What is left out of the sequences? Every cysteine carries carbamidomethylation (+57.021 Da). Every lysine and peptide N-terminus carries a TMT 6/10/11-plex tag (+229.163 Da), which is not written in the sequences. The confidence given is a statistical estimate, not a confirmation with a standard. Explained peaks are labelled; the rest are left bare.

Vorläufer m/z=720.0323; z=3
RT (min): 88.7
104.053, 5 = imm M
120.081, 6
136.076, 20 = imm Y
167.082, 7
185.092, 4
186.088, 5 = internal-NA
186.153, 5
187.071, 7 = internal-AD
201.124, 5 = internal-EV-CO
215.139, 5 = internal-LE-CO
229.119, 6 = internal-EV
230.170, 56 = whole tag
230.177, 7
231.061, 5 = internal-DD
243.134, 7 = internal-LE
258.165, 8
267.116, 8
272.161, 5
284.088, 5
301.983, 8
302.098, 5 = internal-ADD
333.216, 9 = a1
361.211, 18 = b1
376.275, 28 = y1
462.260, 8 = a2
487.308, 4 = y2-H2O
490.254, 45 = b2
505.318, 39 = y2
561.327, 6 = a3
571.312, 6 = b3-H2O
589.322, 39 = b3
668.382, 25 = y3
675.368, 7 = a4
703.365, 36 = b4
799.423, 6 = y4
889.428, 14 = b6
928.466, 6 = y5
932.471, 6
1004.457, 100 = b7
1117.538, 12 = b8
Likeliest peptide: MEVNADDLLEMYEK
Match probability: 99%
Other contenders: none in contention
Molecular formula: C88[13C]8H154N18[15N]2O31S2; Theoretical neutral mass: 2157.0739 Da; Matched intensity: 89%; Backbone bonds with an ion: 12 of 13; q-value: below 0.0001; Taxon: Drosophila melanogaster; Stretches of unproven order: A5-D6

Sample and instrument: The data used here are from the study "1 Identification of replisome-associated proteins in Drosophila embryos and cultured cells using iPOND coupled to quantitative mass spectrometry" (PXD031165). The sample comes from Drosophila melanogaster. The sample: material: whole embryos; time: 3-5 h after egg laying (post-MZT); extract: iPOND streptavidin pull-down of EdU-labelled nascent chromatin; multiplexed conditions: EdU pulse and thymidine chase replicates. The peptides result from digestion with trypsin. Fragment ions were generated by HCD.